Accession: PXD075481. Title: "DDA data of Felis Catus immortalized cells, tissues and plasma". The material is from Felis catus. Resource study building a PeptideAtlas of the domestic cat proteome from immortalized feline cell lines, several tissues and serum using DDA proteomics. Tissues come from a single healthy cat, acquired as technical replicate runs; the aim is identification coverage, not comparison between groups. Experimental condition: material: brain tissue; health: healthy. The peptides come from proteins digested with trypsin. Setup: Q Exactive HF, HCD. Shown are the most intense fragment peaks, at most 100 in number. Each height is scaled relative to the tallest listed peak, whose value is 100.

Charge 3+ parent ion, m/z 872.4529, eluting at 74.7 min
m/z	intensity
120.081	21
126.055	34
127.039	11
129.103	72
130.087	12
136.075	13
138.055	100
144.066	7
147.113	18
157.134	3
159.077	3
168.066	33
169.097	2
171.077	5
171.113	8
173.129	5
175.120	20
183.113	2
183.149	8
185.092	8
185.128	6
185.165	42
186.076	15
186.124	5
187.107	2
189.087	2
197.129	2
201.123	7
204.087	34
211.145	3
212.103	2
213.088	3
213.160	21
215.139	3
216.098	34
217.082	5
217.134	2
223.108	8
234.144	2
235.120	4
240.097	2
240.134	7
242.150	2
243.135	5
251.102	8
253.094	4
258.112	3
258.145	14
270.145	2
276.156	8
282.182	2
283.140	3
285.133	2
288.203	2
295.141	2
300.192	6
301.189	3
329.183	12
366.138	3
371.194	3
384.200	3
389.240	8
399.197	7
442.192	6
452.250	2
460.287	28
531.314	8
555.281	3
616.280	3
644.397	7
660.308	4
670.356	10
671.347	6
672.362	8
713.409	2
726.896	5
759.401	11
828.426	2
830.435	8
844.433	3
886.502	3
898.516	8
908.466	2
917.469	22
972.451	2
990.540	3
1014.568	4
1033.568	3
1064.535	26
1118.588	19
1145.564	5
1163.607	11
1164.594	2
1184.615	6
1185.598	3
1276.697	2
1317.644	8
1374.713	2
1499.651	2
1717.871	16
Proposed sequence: KVTSVVFHPSQELVFSASPDATIR
Confidence in the match: 0.90
PTMs: none | Formula: C118H187N31O36 | Calculated mass: 2614.3755 Da | Matched intensity: 23% | Cleavages seen: 11 of 23 | Protein match: Pre-mRNA-processing factor 19 (PRPF19, A0ABI8AMM7) | Precursor neutral mass: 2614.337 Da
Ions assigned:
120.081 → imm. F
175.120 → y(1)
186.124 → y(3)-H2O++
211.145 → b(2)-NH3
288.203 → y(2)
371.194 → y(7)-H2O++
384.200 → int(VFH)
442.192 → int(PSQE)
460.287 → y(4)
555.281 → int(PSQEL)
670.356 → b(12)++
672.362 → y(6)
726.896 → b(13)++
759.401 → y(7)
830.435 → y(8)
898.516 → b(8)
917.469 → y(9)
1064.535 → y(10)
1163.607 → y(11)
1164.594 → b(22)++
1185.598 → y(22)-H2O++
1276.697 → y(12)
1717.871 → y(16)